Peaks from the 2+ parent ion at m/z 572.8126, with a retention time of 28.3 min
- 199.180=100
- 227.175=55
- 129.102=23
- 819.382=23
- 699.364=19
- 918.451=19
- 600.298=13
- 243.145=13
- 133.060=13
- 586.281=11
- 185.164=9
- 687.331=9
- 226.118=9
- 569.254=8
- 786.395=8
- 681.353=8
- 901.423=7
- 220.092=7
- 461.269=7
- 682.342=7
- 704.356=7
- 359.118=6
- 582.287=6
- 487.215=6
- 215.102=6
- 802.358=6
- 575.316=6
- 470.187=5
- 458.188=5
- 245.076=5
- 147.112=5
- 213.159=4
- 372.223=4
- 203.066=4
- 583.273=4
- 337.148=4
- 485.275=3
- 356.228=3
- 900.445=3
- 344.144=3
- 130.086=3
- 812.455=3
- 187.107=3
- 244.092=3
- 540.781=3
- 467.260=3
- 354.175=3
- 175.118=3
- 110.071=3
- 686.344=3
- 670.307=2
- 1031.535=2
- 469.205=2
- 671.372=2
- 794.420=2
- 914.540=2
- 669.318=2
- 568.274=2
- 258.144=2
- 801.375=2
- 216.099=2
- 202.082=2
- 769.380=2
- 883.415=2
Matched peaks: 133.060 (y1); 220.092 (y2); 461.269 (y4); 575.316 (y5); 704.356 (y6); 819.382 (y7); 918.451 (y8); 1031.535 (y9); 227.175 (b2); 812.455 (b7); 202.082 (y2-H2O); 203.066 (y2-NH3); 686.344 (y6-H2O); 687.331 (y6-NH3); 801.375 (y7-H2O); 802.358 (y7-NH3); 900.445 (y8-H2O); 901.423 (y8-NH3); 199.180 (a2); 185.164 (internal-LV-CO); 187.107 (internal-VD-CO); 213.159 (internal-LV); 215.102 (internal-VD); 216.099 (internal-EN-CO); 243.145 (internal-NK); 244.092 (internal-EN); 245.076 (internal-DE); 344.144 (internal-VDE); 356.228 (internal-NKL); 359.118 (internal-DEN); 458.188 (internal-VDEN); 487.215 (internal-DENK)
Peptide call: LLVDENKLSN - 0.99
Mods: none; Formula: C49H85N13O18; Calculated mass: 1143.6136 Da; Error: -2.5 ppm; Bond coverage: 9 of 9; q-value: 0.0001; Precursor neutral mass: 1143.611 Da; Stretches of unproven order: none
Likely co-fragmented peptide: KEAQELSQNSAIKQDAQSLHGDIPQK [z=5] - 147.112 (y1); 258.144 (b2); 372.223 (y3); 586.281 (b5); 699.364 (b6); 786.395 (b7)

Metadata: The enzyme used for digestion was trypsin. The instrument was Orbitrap Exploris 480, and the fragmentation method was HCD.